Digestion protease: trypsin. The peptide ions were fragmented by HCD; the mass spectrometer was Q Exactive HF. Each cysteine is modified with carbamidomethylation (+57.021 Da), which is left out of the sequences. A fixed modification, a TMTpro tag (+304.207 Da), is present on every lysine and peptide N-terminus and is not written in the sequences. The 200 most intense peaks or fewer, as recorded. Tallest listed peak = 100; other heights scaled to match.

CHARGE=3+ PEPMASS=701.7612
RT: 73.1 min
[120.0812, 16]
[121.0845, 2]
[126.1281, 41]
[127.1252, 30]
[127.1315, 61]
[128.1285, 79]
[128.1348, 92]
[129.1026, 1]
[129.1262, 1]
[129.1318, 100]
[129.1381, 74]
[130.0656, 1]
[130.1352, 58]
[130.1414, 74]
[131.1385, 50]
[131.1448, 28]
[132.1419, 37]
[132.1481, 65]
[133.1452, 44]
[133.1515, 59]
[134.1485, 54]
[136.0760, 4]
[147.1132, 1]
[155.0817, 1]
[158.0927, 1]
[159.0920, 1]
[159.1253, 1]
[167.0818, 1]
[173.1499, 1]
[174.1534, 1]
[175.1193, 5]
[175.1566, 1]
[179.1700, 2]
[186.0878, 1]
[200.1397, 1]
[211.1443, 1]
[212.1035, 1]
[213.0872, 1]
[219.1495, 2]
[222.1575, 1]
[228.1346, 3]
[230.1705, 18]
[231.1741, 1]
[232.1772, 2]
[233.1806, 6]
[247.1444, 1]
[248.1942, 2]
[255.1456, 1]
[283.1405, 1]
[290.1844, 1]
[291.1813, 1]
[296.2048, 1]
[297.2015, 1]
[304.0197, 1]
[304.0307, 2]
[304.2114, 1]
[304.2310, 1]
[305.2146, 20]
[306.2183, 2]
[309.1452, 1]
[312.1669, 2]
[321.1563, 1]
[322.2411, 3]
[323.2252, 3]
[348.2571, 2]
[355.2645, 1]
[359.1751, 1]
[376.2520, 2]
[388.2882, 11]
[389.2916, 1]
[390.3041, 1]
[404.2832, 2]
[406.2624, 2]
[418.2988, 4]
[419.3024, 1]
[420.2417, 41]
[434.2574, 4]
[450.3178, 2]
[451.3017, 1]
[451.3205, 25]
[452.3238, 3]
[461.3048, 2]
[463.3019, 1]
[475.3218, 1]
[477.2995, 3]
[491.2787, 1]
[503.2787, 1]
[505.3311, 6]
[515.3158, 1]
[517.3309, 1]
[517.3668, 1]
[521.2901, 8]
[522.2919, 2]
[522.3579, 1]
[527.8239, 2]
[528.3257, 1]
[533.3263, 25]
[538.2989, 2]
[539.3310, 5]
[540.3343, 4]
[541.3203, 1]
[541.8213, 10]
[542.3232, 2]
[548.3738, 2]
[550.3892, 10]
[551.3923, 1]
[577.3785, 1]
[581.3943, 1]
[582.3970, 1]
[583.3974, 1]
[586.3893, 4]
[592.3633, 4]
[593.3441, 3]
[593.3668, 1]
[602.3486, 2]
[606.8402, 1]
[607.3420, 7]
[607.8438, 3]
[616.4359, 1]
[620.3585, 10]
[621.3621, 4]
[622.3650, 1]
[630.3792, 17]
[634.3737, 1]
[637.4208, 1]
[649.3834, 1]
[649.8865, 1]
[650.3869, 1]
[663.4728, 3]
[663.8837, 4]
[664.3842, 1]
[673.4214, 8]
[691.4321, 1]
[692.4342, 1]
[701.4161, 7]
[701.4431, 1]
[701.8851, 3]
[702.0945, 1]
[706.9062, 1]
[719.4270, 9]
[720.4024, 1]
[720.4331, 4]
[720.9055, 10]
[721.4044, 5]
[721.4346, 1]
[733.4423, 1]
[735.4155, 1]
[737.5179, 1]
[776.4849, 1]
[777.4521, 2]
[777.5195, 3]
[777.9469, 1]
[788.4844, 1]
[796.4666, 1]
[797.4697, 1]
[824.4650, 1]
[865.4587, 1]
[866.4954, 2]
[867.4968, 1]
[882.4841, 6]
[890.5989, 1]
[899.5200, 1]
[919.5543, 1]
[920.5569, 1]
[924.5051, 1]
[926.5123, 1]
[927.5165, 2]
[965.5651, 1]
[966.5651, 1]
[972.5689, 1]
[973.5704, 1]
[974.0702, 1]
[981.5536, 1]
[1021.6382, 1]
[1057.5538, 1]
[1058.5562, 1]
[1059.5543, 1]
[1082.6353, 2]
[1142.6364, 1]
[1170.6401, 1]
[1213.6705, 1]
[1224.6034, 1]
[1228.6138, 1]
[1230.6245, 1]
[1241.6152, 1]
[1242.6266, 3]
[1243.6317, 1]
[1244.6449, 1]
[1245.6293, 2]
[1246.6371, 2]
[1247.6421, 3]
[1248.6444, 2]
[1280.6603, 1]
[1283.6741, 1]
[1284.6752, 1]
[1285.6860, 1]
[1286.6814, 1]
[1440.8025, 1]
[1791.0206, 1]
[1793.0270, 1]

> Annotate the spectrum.
- y1 +K, 451.3205
- y2 +V, 550.3892
- y3 +L, 663.4728
- y4 +N, 777.5195
- y5 +L, 890.5989
- y6 +M, 1021.6382
- b1 +K, 737.5179
- b3^2 +SE, 477.2995
- b4 +E, 1082.6353
- b4^2, 541.8213
- b5 +M, 1213.6705
- b5^2, 607.3420
- b6^2 +L, 663.8837
- b7 +N, 1440.8025
- b7^2, 720.9055
- b8^2 +L, 777.4521
- intact tag, 305.2146
- tag reporter, 126.1281
- tag reporter, 127.1252
- tag reporter, 127.1315
- tag reporter, 128.1285
- tag reporter, 128.1348
- tag reporter, 129.1262
- tag reporter, 129.1318
- tag reporter, 129.1381
- tag reporter, 130.1352
- tag reporter, 130.1414
- tag reporter, 131.1385
- tag reporter, 131.1448
- tag reporter, 132.1419
- tag reporter, 132.1481
- tag reporter, 133.1452
- tag reporter, 133.1515
- tag reporter, 134.1485
- intact tag 13C, 306.2183
- y1 13C, 452.3238
- b4^2 13C, 542.3232
- y2 13C, 551.3923
- b5^2 13C, 607.8438
- b6^2 13C, 664.3842
- b7^2 13C, 721.4044
- b8^2 13C, 777.9469

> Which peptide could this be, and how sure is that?
KSEEMLNLVK
Reliability: 99%

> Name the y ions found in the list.
y1, y2, y3, y4, y5 and y6.

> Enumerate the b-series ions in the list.
b1, b3, b4, b5, b6, b7 and b8.

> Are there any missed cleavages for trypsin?
Missed cleavages: 1; C-terminal to K1.